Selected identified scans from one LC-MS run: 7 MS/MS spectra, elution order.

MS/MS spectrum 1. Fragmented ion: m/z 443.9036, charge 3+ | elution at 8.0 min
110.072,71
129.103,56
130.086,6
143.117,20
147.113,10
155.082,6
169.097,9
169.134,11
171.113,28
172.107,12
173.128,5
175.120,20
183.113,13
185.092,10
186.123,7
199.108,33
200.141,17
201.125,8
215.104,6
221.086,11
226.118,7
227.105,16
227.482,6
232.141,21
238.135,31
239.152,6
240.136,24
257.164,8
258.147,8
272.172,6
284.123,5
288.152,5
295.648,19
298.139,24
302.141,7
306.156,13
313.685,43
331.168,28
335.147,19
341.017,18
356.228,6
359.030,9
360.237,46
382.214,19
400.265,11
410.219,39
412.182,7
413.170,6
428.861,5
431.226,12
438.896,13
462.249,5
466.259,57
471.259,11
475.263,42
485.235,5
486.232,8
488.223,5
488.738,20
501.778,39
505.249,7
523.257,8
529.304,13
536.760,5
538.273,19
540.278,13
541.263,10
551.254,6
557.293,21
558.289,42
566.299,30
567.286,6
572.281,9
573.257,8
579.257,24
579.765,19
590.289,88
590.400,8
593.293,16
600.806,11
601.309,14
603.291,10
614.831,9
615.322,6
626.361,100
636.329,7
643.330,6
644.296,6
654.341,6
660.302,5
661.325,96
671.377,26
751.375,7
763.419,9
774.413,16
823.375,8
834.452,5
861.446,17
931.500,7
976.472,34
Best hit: TPEAPAHPEKPR
Est. probability: 99%
Fragment matches:
imm H: 110.07
a2: 171.11
y1: 175.12
b2: 199.11
internal-APA: 240.14
y2: 272.17
internal-PEA: 298.14
internal-PAH: 306.16
y5^2+: 313.69
y6^2+: 382.21
y3: 400.27
y11^3+: 410.22
y8^2+: 466.26
y9^2+: 501.78
y4: 529.30
y10-H2O^2+: 557.29
y10^2+: 566.30
b6: 567.29
internal-PEAPAH: 603.29
y11^2+: 614.83
y5: 626.36
y6: 763.42
y7: 834.45
y8: 931.50
Likely co-fragmented peptide: KQVDSLANDKGR, 3+, precursor 444.24. Ions: y2 232.14, b3 356.23, y3 360.24, b4 471.26, y4 475.26, b5 558.29, b6 671.38

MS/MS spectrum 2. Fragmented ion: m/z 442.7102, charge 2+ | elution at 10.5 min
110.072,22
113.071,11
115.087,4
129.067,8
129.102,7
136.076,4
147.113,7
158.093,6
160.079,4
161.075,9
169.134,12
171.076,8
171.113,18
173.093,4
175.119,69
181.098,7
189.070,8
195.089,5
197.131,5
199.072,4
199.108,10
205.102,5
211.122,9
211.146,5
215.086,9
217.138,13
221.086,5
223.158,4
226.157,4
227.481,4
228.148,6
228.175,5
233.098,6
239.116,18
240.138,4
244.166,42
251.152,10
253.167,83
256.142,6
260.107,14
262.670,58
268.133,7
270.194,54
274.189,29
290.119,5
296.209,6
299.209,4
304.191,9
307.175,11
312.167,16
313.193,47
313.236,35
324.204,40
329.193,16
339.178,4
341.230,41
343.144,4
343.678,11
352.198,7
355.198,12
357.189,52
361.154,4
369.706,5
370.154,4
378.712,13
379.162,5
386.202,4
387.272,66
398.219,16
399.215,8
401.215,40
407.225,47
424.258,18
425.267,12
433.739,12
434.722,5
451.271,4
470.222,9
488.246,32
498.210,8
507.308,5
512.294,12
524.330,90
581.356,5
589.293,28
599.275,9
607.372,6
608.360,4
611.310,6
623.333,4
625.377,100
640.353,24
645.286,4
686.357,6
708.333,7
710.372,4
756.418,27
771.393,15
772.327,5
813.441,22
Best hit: (-17.03)-QSPTSPER
Est. probability: 90%
Fragment matches:
y1-NH3: 158.09
a2: 171.08
y1: 175.12
b2: 199.07
a3: 268.13
y6^2+: 343.68
b4-H2O: 379.16
y3: 401.22
y4: 488.25
y5: 589.29

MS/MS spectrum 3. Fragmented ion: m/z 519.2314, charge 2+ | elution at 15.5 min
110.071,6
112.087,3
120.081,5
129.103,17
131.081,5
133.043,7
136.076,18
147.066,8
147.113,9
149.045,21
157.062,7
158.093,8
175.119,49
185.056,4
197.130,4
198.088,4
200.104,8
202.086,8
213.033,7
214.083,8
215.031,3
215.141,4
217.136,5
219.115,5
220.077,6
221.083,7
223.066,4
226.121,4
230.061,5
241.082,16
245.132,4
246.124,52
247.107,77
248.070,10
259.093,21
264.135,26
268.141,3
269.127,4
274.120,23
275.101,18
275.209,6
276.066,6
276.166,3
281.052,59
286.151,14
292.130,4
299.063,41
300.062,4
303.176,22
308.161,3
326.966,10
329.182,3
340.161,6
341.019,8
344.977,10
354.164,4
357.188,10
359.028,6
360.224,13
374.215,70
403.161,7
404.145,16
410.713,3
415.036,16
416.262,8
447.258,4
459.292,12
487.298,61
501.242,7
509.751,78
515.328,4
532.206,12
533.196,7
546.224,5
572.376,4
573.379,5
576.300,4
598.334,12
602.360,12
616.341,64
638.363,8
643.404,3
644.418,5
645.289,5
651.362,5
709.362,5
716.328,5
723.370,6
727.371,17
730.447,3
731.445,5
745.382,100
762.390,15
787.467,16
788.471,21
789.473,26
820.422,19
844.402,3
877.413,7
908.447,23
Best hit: C(+57.02)DC(+57.02)SVLGAR
Est. probability: 90%
Fragment matches:
imm R-NH3: 112.09
a1: 133.04
y1-NH3: 158.09
y1: 175.12
a2: 248.07
b2: 276.07
y3-NH3: 286.15
y3: 303.18
y4: 416.26
y5: 515.33
y6: 602.36
y7: 762.39
y8: 877.41

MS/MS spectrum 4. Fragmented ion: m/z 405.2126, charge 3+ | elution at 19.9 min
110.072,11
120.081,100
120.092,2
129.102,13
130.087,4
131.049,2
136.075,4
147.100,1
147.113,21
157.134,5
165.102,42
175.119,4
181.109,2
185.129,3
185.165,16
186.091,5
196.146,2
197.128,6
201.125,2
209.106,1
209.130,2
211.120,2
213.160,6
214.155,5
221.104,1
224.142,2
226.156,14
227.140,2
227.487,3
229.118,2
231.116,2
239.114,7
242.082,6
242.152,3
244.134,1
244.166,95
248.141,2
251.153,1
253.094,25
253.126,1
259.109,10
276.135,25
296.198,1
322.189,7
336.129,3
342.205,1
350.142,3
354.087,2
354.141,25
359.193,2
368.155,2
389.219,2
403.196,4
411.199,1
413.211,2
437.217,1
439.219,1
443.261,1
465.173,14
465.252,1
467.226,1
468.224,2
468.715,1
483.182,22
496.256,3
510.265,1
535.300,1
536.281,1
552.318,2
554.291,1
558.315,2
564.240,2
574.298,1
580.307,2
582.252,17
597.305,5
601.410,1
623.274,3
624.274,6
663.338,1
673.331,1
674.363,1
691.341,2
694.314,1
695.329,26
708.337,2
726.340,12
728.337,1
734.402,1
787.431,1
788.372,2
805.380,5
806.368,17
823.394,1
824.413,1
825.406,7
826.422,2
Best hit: FQLVETHDPK
Est. probability: 99%
Fragment matches:
imm H: 110.07
imm F: 120.08
y1-H2O: 129.10
y1-NH3: 130.09
y1: 147.11
internal-LV-CO: 185.17
internal-VE-CO: 201.13
internal-TH-CO: 211.12
internal-LV: 213.16
internal-QL-CO: 214.16
internal-TH-H2O: 221.10
y2-H2O: 226.16
y2-NH3: 227.14
internal-VE: 229.12
internal-TH: 239.11
internal-QL: 242.15
y2: 244.17
a2: 248.14
internal-HD: 253.09
b2-NH3: 259.11
b2: 276.14
internal-THD-H2O: 336.13
internal-LVE: 342.21
internal-THD: 354.14
y3: 359.19
internal-ETH: 368.16
b3: 389.22
y7^2+: 413.21
internal-VETH: 467.23
internal-ETHD: 483.18
y4: 496.26
y5: 597.31
y6-H2O: 708.34
y6: 726.34
y7: 825.41

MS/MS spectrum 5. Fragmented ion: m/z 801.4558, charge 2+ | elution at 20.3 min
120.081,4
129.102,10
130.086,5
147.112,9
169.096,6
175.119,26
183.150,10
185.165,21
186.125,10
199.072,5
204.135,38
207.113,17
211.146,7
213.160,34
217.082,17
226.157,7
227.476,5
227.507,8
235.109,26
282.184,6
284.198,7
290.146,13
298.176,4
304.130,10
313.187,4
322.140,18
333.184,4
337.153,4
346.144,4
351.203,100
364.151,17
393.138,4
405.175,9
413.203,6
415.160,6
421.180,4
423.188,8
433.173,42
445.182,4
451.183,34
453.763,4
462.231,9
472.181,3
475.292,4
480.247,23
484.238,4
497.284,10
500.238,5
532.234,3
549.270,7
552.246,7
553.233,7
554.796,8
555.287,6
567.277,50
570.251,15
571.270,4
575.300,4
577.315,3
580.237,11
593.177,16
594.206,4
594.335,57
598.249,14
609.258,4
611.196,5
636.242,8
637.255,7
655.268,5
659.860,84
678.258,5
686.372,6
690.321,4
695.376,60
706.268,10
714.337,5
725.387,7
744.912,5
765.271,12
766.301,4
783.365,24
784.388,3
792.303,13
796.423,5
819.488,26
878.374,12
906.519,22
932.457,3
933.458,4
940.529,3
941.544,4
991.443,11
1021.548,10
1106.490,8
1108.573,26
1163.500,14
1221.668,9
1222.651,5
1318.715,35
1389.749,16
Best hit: IVAPISDSPKPPPQR
Est. probability: 99%
Fragment matches:
y1: 175.12
a2: 185.17
b2: 213.16
internal-API: 282.18
b3: 284.20
internal-PIS: 298.18
internal-SPK: 313.19
internal-PISD: 413.20
y8^2+: 453.76
y4: 497.28
internal-PISDS: 500.24
y10^2+: 554.80
y5-NH3: 577.32
y5: 594.34
y12^2+: 659.86
y13-H2O^2+: 686.37
y13^2+: 695.38
y14^2+: 744.91
y7: 819.49
y8: 906.52
y9: 1021.55
y10: 1108.57
y11: 1221.67
y12: 1318.72
y13: 1389.75

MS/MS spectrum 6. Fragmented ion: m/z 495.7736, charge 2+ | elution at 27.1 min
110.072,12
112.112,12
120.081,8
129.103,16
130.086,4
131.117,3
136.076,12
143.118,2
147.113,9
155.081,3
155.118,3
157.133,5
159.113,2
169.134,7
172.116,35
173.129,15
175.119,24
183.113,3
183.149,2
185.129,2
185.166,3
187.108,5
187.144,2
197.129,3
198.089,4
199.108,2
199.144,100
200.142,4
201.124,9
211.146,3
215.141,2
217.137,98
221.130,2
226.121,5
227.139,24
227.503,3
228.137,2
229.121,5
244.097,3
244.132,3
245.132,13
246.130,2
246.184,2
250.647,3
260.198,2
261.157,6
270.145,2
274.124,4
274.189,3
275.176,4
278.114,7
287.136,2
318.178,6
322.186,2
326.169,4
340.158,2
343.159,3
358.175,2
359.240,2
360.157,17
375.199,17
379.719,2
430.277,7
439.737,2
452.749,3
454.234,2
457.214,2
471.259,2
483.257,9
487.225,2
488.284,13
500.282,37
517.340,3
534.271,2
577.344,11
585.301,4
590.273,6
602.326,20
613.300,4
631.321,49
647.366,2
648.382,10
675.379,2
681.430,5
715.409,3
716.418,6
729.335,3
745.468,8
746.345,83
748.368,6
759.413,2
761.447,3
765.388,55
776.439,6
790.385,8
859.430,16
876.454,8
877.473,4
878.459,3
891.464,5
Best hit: VDQAFALAR
Est. probability: 90%
Fragment matches:
imm F: 120.08
y1: 175.12
a2: 187.11
b3: 343.16
y3: 359.24
y4: 430.28
y5: 577.34
y6: 648.38
y7-NH3: 759.41
y7: 776.44
y8: 891.46
Likely co-fragmented peptide: MIDMPVER, 2+, precursor 495.74. Ions: b2 245.13, b3 360.16, y4 500.28, y5 631.32, y6 746.35, y7 859.43

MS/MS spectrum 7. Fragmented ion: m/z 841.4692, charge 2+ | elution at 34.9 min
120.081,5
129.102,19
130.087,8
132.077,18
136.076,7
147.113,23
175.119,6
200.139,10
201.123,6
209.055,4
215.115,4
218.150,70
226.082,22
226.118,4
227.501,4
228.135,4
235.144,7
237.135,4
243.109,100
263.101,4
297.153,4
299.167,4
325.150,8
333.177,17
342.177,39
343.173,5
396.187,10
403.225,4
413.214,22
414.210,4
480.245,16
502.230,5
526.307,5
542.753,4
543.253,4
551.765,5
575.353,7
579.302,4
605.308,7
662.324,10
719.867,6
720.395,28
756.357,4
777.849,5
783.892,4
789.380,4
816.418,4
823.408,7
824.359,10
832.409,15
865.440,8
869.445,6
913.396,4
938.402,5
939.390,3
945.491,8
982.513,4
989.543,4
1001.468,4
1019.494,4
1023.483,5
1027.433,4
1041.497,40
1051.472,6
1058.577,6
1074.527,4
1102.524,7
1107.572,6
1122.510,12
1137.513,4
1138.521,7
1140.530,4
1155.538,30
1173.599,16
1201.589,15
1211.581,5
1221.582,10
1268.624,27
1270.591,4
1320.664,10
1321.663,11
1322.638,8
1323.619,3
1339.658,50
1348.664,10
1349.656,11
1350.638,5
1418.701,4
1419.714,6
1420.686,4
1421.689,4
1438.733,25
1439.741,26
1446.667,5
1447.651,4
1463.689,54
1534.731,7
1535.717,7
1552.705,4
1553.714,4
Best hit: KNPGPAQETLAPFIAK
Est. probability: 90%
Fragment matches:
imm F: 120.08
y1-H2O: 129.10
y1-NH3: 130.09
y1: 147.11
y2-H2O: 200.14
y2-NH3: 201.12
y2: 218.15
b2-NH3: 226.12
y5: 575.35
y14^2+: 720.40
b11: 1107.57

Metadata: This one is from Bos taurus. The sample: strain: Holstein; material: rumen epithelium. The peptides come from proteins digested with trypsin. Fragmentation: HCD; instrument: Q Exactive HF.